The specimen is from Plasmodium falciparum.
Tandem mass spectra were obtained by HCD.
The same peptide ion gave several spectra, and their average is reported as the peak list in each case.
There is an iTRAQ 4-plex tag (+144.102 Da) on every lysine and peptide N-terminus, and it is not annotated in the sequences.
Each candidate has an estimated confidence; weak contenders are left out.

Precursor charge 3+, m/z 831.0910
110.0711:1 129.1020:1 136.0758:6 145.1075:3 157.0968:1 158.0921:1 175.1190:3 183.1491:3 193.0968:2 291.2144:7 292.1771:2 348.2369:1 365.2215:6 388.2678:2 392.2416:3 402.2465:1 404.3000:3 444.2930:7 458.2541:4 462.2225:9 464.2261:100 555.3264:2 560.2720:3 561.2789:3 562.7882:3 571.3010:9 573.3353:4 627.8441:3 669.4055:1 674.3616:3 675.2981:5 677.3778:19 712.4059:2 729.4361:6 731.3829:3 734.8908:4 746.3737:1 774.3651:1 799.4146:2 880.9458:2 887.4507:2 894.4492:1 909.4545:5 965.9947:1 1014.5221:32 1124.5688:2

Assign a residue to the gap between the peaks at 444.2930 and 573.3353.
Taking the difference yields 129.0423, in agreement with glutamate (E), residue mass 129.0426.

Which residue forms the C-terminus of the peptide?
R, that is, arginine.

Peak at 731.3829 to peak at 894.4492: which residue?
The interval measures 163.0663 and matches tyrosine (Y), residue mass 163.0633.

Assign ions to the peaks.
internal-GV-CO at 129.1020, immonium Y at 136.0758, intact tag at 145.1075, internal-GV at 157.0968, y1-NH3 at 158.0921, y1 at 175.1190, b1 at 292.1771, y6++ at 365.2215, y4 at 444.2930, y8++ at 458.2541, b3 at 464.2261, y5-H2O at 555.3264, internal-PLGYE at 560.2720, b4 at 561.2789, y10-NH3++ at 562.7882, y10++ at 571.3010, y5 at 573.3353, y11++ at 627.8441, b5 at 674.3616, internal-PLGYED at 675.2981, y12++ at 677.3778, y6-NH3 at 712.4059, y6 at 729.4361, b6 at 731.3829, y13++ at 734.8908, y14++ at 799.4146, y15++ at 880.9458, b7 at 894.4492, y16++ at 909.4545, y17++ at 965.9947, y18++ at 1014.5221, y10-NH3 at 1124.5688

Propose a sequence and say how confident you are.
FGDPLGYEDVIPEADREGVIR
Reliability: high
Runners-up: none

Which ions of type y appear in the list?
y1, y4, y5, y6, y8, y10, y11, y12, y13, y14, y15, y16, y17 and y18.

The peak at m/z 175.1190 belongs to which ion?
What appears at m/z 175.1190 is y1, namely the last residue (R), charge 1+.

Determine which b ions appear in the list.
b1, b3, b4, b5, b6 and b7.